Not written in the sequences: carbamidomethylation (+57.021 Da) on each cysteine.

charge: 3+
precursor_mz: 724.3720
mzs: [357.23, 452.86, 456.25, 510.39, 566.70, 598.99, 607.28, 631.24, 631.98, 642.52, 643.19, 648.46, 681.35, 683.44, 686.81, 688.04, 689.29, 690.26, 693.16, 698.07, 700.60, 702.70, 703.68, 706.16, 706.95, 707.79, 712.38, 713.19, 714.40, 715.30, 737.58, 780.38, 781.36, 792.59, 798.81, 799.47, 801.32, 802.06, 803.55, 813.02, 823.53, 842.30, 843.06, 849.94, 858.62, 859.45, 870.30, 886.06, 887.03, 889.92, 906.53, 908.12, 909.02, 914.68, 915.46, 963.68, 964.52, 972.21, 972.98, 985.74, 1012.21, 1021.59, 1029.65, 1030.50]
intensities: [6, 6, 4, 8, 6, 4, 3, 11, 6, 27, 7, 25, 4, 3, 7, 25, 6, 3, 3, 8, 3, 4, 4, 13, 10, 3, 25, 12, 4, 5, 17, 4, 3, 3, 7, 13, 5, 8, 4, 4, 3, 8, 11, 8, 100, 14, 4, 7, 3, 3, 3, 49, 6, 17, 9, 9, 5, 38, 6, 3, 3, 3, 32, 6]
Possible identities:
1) IDQVNQVLELDRENTGTAR, probability 0.99
PTMs: none
Molecular formula: C89H151N29O34
Calculated mass: 2170.0978 Da
Precursor mass error: -1.7 ppm
Cleavages seen: 10 of 18
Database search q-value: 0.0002
Measured neutral mass: 2170.094 Da
Peak labels: {"357.23": "b3", "456.25": "b4", "510.39": "y9 2+", "631.24": "y11 2+", "648.46": "y17 3+", "688.04": "y12 2+", "712.38": "b12 2+", "737.58": "y13 2+", "858.62": "y15 2+", "908.12": "y16 2+", "963.68": "b17 2+", "972.21": "y17 2+", "1029.65": "y18 2+"}

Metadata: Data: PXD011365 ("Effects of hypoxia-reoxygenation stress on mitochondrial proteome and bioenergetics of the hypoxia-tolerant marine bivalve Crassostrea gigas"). The sample derives from Magallana gigas. Digestion protease: trypsin. Fragment masses are of low resolution, good to about 0.5 m/z.